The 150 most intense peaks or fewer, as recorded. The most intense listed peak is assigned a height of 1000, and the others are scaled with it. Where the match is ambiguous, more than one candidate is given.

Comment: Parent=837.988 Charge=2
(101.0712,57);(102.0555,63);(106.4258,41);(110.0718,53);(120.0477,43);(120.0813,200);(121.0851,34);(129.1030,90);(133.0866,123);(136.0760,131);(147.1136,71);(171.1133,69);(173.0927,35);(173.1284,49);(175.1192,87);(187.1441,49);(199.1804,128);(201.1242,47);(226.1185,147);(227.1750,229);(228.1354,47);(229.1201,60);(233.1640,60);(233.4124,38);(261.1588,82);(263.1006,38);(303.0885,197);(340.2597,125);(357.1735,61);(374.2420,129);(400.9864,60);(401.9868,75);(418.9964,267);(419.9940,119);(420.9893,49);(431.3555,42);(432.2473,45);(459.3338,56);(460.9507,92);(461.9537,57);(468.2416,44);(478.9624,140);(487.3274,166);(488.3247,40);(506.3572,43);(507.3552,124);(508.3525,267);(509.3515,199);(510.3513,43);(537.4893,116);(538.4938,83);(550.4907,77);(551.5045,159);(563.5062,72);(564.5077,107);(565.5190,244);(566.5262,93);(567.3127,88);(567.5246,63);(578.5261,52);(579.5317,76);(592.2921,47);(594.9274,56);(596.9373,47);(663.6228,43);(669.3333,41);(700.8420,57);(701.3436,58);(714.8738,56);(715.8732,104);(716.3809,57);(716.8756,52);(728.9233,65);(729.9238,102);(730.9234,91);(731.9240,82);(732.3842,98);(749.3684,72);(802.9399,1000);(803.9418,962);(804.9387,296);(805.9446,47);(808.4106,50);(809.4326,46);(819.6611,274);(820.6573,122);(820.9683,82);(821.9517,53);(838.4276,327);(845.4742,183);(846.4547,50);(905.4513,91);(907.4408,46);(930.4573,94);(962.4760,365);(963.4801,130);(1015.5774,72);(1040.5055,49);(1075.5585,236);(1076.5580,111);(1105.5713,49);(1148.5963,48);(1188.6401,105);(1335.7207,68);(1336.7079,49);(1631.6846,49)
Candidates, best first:
- LIIFILGGVSLNEMR (99%)
Mods: none; Theoretical neutral mass: 1673.9538 Da; Bond coverage: 8 of 14; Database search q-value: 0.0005; Organism: Homo sapiens; Order taken from the database: G8-V9, S10-M14
Interpreted peaks: 102.06 Imm-E, 120.08 Imm-F, 121.09 Imm-F 13C, 175.12 y1+, 199.18 a2+, 227.18 b2+, 228.14 internal-LGG, 340.26 b3+, 374.24 internal-IIF, 459.33 a4+, 487.33 b4+, 749.37 y6+, 905.45 y8+, 962.48 y9+, 963.48 y9+ 13C, 1075.56 y10+, 1076.56 y10+ 13C, 1188.64 y11+, 1335.72 y12+

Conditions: The sample was taken from Homo sapiens. Sample conditions: material: brain tissue; clinical group: idiopathic Parkinson's disease. Protease for the digest: trypsin. Instrument: Q Exactive HF (fragmentation by HCD).